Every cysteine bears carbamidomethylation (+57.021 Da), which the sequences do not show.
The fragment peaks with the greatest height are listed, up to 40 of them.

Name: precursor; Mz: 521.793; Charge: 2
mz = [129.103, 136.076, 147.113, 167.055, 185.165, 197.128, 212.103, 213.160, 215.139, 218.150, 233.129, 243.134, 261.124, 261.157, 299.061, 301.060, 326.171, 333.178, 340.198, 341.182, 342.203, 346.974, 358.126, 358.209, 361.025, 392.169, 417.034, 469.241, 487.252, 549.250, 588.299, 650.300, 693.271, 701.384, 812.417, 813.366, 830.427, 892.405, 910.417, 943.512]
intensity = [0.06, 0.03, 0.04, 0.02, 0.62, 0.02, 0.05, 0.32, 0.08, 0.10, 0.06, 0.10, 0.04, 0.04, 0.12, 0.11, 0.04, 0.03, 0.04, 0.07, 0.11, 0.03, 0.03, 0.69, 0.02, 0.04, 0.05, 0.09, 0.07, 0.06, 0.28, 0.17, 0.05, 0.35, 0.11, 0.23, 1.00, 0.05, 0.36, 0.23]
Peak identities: 129.103 [y(1)-H2O]; 147.113 [y(1)]; 185.165 [a(2)]; 197.128 [IT-H2O internal]; 212.103 [PN internal]; 213.160 [b(2)]; 215.139 [IT internal]; 243.134 [LE internal]; 261.157 [y(2)]; 340.198 [y(3)-H2O]; 341.182 [y(3)-NH3]; 342.203 [b(3)]; 358.209 [y(3)]; 469.241 [y(4)-H2O]; 487.252 [y(4)]; 588.299 [y(5)]; 701.384 [y(6)]; 812.417 [y(7)-H2O]; 830.427 [y(7)]; 943.512 [y(8)]
Leading candidate: VLEITEPNK
Estimated probability: 0.99
Theoretical neutral mass: 1041.5706 Da
Cleavages seen: 8 of 8
Precursor neutral mass: 1041.571 Da

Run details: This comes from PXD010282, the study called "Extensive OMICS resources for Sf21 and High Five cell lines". The study covers Spodoptera frugiperda and Trichoplusia ni. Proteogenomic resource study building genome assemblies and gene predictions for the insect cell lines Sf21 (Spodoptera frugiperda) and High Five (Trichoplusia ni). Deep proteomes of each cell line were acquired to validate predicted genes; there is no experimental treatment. Sample conditions: strain: High Five; material: cells; extract: tryptic peptides, high pH reversed-phase prefractionated; method: MaxQuant Andromeda peak list, HCD FTMS. The digest was prepared with trypsin. Fragment peaks have been charge-reduced to 1+ wherever their charge could be determined.